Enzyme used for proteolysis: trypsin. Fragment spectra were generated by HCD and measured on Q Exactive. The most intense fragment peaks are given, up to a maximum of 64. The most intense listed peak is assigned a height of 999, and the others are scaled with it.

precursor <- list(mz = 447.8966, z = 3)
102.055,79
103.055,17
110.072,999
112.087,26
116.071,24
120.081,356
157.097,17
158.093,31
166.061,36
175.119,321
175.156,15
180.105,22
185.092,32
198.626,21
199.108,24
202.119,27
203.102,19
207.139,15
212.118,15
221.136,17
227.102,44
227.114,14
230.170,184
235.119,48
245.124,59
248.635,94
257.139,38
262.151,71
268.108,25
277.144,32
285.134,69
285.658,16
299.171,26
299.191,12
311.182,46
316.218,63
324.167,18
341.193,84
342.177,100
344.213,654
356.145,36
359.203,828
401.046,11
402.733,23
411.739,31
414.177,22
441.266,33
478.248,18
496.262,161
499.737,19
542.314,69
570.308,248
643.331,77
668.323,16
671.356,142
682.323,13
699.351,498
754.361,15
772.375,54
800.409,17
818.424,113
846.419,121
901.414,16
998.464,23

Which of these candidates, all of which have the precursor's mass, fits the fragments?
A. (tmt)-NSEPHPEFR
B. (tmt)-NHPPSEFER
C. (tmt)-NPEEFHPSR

Choose C, (tmt)-NPEEFHPSR. Matched b and y ion counts: 4 for A, 4 for B and 16 for C.

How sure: confident, 99%
Fragment matches: 102.055 = E immonium, 110.072 = H immonium, 112.087 = R-NH3 immonium, 120.081 = F immonium, 157.097 = int(PS-CO), 158.093 = y1-NH3, 175.119 = y1, 180.105 = y3^2, 185.092 = int(PS), 199.108 = int(PE-CO), 227.102 = int(PE), 230.170 = whole tag, 235.119 = int(HP), 245.124 = y2-NH3, 248.635 = y4^2, 257.139 = int(FH-CO), 262.151 = y2, 285.134 = int(FH), 316.218 = a1, 341.193 = y3-H2O, 342.177 = y3-NH3, 344.213 = b1, 356.145 = int(PEE), 359.203 = y3, 414.177 = int(EFH), 441.266 = b2, 478.248 = y4-H2O, 496.262 = y4, 499.737 = y8^2, 542.314 = a3, 570.308 = b3, 643.331 = y5, 671.356 = a4, 682.323 = b4-NH3, 699.351 = b4, 754.361 = y6-H2O, 772.375 = y6, 818.424 = a5, 846.419 = b5, 901.414 = y7, 998.464 = y8